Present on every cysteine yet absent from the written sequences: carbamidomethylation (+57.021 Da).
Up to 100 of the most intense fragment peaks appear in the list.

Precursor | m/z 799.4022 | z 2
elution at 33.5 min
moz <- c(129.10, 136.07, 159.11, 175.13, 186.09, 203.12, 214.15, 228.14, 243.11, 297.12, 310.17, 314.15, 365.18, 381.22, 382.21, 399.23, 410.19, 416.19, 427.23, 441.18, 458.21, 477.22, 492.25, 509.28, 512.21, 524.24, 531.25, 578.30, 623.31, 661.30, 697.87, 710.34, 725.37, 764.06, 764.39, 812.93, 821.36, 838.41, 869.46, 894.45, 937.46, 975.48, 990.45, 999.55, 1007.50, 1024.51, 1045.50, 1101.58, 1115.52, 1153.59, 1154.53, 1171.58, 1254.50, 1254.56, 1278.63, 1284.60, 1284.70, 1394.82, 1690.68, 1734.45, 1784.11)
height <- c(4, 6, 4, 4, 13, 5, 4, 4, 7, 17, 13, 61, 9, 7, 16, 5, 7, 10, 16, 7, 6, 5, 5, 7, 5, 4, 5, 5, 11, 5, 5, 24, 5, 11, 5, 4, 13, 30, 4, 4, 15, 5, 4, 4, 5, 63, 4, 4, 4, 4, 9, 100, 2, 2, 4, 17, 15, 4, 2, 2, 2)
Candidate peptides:
  ANQIFSVQSNQAYK	firm
Monoisotopic mass: 1596.7896 Da
Error: +0.1 ppm
Intensity explained: 64%
Bonds covered: 11 of 13
Source protein: Uncharacterized protein LOC109057295 (LOC109057295, A0A9Q9V1F2)
Taxon: Cyprinus carpio
Order not fixed by the main ion series: A1-N2, Y13-K14
Fragment ions: immonium Y (136.07), b2 (186.09), internal NQ (243.11), b3-NH3 (297.12), y2 (310.17), b3 (314.15), y3 (381.22), b4 (427.23), y4-NH3 (492.25), y4 (509.28), y5 (623.31), y12-H2O 2+ (697.87), y6 (710.34), y7 (838.41), y8 (937.46), b9 (975.48), y9 (1024.51), y10-H2O (1153.59), y10-NH3 (1154.53), y10 (1171.58)

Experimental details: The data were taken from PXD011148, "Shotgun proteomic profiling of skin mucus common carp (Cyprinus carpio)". The material is from Cyprinus carpio. Sample details: material: skin mucus; treatment: Ichthyophthirius multifiliis exposure by cohabitation; time: 9 days post-exposure; group: exposed 9 days. The protease here was trypsin. Acquisition instrument: TripleTOF 5600.